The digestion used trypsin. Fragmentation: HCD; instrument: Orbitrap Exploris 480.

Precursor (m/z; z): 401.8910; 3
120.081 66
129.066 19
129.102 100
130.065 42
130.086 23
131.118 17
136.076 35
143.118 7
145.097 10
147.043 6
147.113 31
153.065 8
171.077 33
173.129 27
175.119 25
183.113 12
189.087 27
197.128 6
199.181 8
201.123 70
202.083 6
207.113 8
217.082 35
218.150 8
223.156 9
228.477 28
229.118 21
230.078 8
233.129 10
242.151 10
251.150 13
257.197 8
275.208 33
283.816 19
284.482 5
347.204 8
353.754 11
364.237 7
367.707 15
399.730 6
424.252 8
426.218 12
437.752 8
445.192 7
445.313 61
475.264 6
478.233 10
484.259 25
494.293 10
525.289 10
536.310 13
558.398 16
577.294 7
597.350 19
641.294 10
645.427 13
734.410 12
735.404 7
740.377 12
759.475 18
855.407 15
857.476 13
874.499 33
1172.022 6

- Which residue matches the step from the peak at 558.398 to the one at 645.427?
  Observed 87.029, residue mass 87.032, matched to serine (S).

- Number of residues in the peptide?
  Peptide length = 11 residues.

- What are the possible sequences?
  TDLDNSIGIKK
Match probability: 0.99

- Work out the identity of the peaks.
  129.102  y1-H2O
445.313  y4
217.082  b2
275.208  y2
874.499  y8
147.113  y1
189.087  a2
130.086  y1-NH3
759.475  y7
558.398  y5
857.476  y8-NH3
645.427  y6
494.293  y9 2+
223.156  y4 2+
257.197  y2-H2O
437.752  y8 2+
445.192  b4
Likely co-fragmented peptide: LQILHIHTAR, charge 3, m/z 401.24; its peaks: y1 175.119, b2 242.151, y3 347.204, y4 484.259, y5 597.350, y6 734.410